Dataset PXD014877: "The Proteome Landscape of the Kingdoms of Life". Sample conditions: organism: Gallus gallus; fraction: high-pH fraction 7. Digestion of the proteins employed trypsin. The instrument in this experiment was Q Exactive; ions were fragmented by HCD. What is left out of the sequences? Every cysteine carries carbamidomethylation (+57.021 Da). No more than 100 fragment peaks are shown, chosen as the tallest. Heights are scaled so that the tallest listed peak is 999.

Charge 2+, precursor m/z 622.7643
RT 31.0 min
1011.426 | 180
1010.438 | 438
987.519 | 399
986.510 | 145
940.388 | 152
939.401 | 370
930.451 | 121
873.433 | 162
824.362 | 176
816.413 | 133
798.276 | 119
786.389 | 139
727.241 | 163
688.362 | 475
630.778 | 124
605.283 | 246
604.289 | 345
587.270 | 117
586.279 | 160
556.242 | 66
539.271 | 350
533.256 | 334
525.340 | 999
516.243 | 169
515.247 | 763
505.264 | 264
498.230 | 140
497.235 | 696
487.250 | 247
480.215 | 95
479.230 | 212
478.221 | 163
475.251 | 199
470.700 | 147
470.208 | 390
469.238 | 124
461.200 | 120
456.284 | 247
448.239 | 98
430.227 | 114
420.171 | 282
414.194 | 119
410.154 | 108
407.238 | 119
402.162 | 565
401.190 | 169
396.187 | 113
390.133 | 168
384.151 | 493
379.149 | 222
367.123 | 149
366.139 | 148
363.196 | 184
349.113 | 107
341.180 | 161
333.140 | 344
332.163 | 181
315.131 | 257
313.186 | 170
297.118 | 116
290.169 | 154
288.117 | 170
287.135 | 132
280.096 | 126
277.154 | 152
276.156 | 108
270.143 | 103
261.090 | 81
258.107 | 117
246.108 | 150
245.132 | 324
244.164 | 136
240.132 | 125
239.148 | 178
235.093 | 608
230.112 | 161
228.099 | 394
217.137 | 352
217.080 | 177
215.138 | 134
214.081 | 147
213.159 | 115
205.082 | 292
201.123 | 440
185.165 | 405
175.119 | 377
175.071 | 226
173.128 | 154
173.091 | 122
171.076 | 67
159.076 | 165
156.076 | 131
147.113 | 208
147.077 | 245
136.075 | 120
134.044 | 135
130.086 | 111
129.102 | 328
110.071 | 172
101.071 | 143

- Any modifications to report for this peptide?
  Modifications to report: none.

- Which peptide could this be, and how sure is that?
  VIGHCAGEDATD
Est. probability: 99%

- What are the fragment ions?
  - H immonium, 110.071
- y1, 134.044
- a2, 185.165
- b2, 213.159
- y2-H2O, 217.080
- y2, 235.093
- y3-H2O, 288.117
- b4, 407.238
- b9-H2O^2, 461.200
- b9^2, 470.208
- b11^2, 556.242
- b8, 824.362
- b9, 939.401
- b10, 1010.438